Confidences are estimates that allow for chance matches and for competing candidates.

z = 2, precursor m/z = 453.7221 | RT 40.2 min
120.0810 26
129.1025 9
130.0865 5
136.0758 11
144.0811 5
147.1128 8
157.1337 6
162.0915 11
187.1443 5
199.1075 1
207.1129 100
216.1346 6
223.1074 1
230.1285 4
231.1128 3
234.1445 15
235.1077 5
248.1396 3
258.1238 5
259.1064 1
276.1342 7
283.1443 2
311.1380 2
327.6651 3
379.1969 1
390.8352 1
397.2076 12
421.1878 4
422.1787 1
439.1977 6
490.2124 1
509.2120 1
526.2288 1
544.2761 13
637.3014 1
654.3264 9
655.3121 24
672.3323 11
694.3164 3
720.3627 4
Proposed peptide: SFQFYSK
Estimated probability: 99%
Modified residues: none; Mass error: +1.5 ppm; Protein: Cathepsin K (CTSK, P43235); Taxon: Homo sapiens
Marked peaks:
207.11	a2
120.08	Imm-F
655.31	y5-NH3
234.14	y2
544.28	y4
397.21	y3
136.08	Imm-Y
672.33	y5
129.10	y1-H2O
654.33	y5-H2O
147.11	y1
276.13	int. FQ
439.20	int. QFY
216.13	y2-H2O
235.11	b2
130.09	y1-NH3
327.67	y5-H2O^2+
248.14	int. FQ-CO
283.14	int. FY-CO
311.14	int. FY
526.23	int. QFYS
379.20	y3-H2O

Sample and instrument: Sample: Homo sapiens. Ions fragmented via HCD.